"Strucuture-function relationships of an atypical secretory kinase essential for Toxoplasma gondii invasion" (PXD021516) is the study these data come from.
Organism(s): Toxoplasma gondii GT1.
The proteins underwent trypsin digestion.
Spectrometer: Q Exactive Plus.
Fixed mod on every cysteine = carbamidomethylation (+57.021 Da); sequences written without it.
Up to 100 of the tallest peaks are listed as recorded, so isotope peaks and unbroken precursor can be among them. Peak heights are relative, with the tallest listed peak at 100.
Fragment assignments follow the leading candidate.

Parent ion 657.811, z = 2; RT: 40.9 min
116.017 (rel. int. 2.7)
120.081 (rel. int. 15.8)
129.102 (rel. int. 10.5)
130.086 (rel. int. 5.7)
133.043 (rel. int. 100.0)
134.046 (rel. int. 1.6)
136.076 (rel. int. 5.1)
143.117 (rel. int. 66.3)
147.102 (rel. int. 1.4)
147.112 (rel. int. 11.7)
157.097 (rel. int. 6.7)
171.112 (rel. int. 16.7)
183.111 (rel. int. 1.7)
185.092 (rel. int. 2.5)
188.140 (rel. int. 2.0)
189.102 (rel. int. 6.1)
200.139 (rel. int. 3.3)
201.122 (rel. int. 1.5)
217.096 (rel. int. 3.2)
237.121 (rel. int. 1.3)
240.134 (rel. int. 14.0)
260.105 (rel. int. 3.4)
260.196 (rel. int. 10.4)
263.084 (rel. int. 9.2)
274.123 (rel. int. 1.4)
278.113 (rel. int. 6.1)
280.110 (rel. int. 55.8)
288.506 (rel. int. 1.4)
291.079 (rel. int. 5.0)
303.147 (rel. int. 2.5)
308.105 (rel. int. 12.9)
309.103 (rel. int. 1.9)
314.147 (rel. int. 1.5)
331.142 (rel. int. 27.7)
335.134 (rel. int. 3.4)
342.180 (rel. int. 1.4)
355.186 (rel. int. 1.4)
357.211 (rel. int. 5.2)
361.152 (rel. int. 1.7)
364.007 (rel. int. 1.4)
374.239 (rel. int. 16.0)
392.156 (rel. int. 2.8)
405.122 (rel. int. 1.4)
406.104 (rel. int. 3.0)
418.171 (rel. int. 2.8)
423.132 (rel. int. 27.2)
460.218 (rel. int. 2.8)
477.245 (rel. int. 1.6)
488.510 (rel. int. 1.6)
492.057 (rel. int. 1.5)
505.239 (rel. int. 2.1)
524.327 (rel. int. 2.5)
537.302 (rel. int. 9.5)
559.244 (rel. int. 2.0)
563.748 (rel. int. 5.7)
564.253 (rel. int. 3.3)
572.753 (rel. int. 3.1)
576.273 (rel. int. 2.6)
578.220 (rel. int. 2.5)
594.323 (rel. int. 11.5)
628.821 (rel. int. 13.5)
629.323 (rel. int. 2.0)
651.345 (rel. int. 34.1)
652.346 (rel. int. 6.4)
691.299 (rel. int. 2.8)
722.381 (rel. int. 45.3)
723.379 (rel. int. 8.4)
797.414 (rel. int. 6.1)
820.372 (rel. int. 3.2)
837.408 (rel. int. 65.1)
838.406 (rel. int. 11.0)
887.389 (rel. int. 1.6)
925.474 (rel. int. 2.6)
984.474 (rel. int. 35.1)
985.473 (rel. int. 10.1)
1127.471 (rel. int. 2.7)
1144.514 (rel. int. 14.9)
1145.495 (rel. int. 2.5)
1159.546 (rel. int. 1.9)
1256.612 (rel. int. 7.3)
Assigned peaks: 147.11 y1; 260.20 y2; 374.24 y3; 537.30 y4; 594.32 y5; 651.35 y6; 722.38 y7; 837.41 y8; 984.47 y9; 1144.51 y10; 572.75 y10^2+; 171.11 b2; 331.14 b3; 129.10 y1-18; 130.09 y1-17; 357.21 y3-17; 1127.47 y10-17; 563.75 y10-18^2+; 143.12 a2; 303.15 a3; 274.12 internal IC; 278.11 internal YN; 280.11 internal CF-28; 308.11 internal CF; 335.13 internal GYN; 392.16 internal GGYN; 423.13 internal CFD; 120.08 imm F; 133.04 imm C(cam); 136.08 imm Y; 134.05 imm C(cam) M+1; 564.25 y10-18^2+ M+1; 652.35 y6 M+1; 723.38 y7 M+1; 838.41 y8 M+1; 985.47 y9 M+1
Peptide call: GICFDAGGYNLK
Assignment confidence: secure, 99%
Calculated mass: 1313.6074 Da
Matched intensity: 82%
Bonds covered: 10 of 11
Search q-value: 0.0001
Species: Toxoplasma gondii
Residues whose order the peaks leave open: G1-I2